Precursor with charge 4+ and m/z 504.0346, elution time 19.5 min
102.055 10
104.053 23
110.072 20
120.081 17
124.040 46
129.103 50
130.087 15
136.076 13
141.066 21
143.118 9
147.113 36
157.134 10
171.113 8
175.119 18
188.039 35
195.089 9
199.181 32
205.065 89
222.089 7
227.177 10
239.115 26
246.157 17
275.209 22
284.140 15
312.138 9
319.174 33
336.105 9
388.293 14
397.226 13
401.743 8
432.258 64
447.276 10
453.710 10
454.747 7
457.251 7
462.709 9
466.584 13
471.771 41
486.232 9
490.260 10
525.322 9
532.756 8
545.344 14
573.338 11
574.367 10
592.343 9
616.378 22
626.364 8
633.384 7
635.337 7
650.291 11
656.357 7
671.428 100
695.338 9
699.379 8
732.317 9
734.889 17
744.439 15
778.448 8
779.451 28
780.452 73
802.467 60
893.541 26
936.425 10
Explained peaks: 102.06: imm(E) | 110.07: imm(H) | 175.12: y1 | 239.12: b2 | 319.17: y3 | 432.26: y4 | 466.58: b12+++ | 490.26: b13+++ | 545.34: y5 | 592.34: y16+++ | 616.38: y6 | 635.34: b11++ | 699.38: b12++ | 734.89: b13++ | 744.44: y7
Candidates, best first: {"THSVTEKVHHLQAIISGR": "very likely, 90%"}
Modified residues: none
Molecular formula: C87H145N29O26
Calculated mass: 2012.0916 Da
Share of listed intensity explained: 22%
Backbone bonds with an ion: 7 of 17
Species: Nitratidesulfovibrio vulgaris
Order not fixed by the main ion series: T1-H2, S3-L11, S16-G17
Another precursor seems to contribute: GM[Oxidation]MPWLKK [z=2] - 147.11: y1 | 205.07: b2 | 275.21: y2 | 336.11: b3 | 388.29: y3 | 671.43: y5 | 802.47: y6

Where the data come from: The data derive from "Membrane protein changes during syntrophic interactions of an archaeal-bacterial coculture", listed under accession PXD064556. Species listed for the study: Nitratidesulfovibrio vulgaris str. Hildenborough and Methanococcus maripaludis S2. Experimental condition: material: whole cells; medium: CCMA medium, anaerobic, 37 °C; time: stationary phase. Peptides were generated by digestion with trypsin. MS instrument: Orbitrap Exploris 480 | fragmentation: HCD.